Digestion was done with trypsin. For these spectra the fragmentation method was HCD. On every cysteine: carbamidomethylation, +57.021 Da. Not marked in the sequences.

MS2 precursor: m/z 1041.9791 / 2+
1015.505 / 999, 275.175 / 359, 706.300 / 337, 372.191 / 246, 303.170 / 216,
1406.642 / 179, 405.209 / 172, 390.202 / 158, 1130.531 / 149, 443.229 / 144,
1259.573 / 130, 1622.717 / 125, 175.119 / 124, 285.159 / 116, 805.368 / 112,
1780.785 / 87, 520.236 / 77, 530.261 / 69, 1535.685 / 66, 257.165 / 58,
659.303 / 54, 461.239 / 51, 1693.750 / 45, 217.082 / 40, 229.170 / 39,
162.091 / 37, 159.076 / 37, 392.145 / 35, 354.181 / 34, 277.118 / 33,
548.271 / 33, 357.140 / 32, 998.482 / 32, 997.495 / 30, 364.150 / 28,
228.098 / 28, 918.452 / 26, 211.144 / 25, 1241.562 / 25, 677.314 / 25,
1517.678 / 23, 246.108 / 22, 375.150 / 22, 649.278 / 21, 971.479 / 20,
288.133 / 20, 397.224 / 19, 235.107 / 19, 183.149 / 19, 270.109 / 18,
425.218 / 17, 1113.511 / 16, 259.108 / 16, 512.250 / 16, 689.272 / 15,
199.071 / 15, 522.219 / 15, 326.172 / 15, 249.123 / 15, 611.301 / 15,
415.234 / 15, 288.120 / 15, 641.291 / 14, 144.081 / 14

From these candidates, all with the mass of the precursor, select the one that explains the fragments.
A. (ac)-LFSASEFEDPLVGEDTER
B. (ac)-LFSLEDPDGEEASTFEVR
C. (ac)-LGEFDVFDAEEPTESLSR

(ac)-LFSASEFEDPLVGEDTER, listed as A. Matched b and y ions stand at 20 for A, 5 for B and 2 for C.

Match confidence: 99%
Peaks accounted for: y1 (175.12), y3 (405.21), y4 (520.24), y5 (649.28), y6 (706.30), y7 (805.37), y8 (918.45), y9 (1015.51), y10 (1130.53), y11 (1259.57), y12 (1406.64), y13 (1535.69), y14 (1622.72), y15 (1693.75), y16 (1780.79), b2 (303.17), b3 (390.20), b4 (461.24), b5 (548.27), b6 (677.31), y6-NH3 (689.27), y9-H2O (997.50), y9-NH3 (998.48), y10-NH3 (1113.51), y11-H2O (1241.56), y13-H2O (1517.68), b2-H2O (285.16), b3-H2O (372.19), b4-H2O (443.23), b5-H2O (530.26), b6-H2O (659.30), a2 (275.18), internal SA (159.08), internal PL-CO (183.15), internal SE-H2O (199.07), internal PL (211.14), internal SE (217.08), internal SAS-H2O (228.10), internal FS (235.11), internal SAS (246.11), internal EF-CO (249.12), internal EF-H2O (259.11), internal ASE-H2O (270.11), internal EF (277.12), internal ASE (288.12), internal DPL (326.17), internal SEF (364.15), internal SASE (375.15), internal FED (392.15), internal PLVGED (611.30)